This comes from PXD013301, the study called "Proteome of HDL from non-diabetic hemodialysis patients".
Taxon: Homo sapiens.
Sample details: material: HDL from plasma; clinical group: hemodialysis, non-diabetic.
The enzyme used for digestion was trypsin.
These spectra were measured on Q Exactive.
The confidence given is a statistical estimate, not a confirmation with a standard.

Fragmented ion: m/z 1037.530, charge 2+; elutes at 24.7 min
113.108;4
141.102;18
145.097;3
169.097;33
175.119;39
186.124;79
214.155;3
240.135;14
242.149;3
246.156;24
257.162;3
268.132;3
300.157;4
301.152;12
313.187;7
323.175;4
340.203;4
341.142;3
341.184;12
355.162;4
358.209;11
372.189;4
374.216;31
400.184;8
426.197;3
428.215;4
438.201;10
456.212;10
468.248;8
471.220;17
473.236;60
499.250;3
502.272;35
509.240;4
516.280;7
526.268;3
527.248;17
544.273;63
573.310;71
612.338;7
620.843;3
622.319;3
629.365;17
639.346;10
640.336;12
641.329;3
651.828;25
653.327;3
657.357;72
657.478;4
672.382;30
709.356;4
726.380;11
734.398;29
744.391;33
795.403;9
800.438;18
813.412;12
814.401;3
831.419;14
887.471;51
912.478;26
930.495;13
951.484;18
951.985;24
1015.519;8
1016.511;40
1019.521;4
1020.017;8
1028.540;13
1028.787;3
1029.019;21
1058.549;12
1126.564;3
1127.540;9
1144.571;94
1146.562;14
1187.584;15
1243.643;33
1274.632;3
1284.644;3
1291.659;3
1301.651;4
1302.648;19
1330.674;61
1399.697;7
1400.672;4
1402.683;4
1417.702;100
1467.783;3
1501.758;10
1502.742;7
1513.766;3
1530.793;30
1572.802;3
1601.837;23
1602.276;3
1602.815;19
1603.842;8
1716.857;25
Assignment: [Carbamidomethyl]-TAKDALSSVQESQVAQQAR
Confidence: tentative
Also possible: TAK[Carbamidomethyl]DALSSVQESQVAQQAR [tentative]
Positional isomers that this scan does not fully resolve.
Measured neutral mass: 2073.045 Da
Marked peaks under the best match: 175.12 y1+, 246.16 y2+, 374.22 y3+, 502.27 y4+, 573.31 y5+, 672.38 y6+, 800.44 y7+, 887.47 y8+, 1016.51 y9+, 1144.57 y10+, 1243.64 y11+, 622.32 y11++, 1330.67 y12+, 1417.70 y13+, 709.36 y13++, 1530.79 y14+, 1601.84 y15+, 1716.86 y16+, 358.21 b3+, 473.24 b4+, 544.27 b5+, 657.36 b6+, 744.39 b7+, 831.42 b8+, 930.50 b9+, 1058.55 b10+, 1187.58 b11+, 1274.63 b12+, 1402.68 b13+, 1501.76 b14+, 1572.80 b15+, 1126.56 y10-H2O+, 1127.54 y10-NH3+, 1399.70 y13-H2O+, 1400.67 y13-NH3+, 1513.77 y14-NH3+, 340.20 b3-H2O+, 341.18 b3-NH3+, 456.21 b4-NH3+, 526.27 b5-H2O+, 527.25 b5-NH3+, 639.35 b6-H2O+, 640.34 b6-NH3+, 726.38 b7-H2O+, 813.41 b8-H2O+, 814.40 b8-NH3+, 912.48 b9-H2O+, 516.28 a5+, 629.37 a6+, 1029.02 p-NH3++, 300.16 int DAL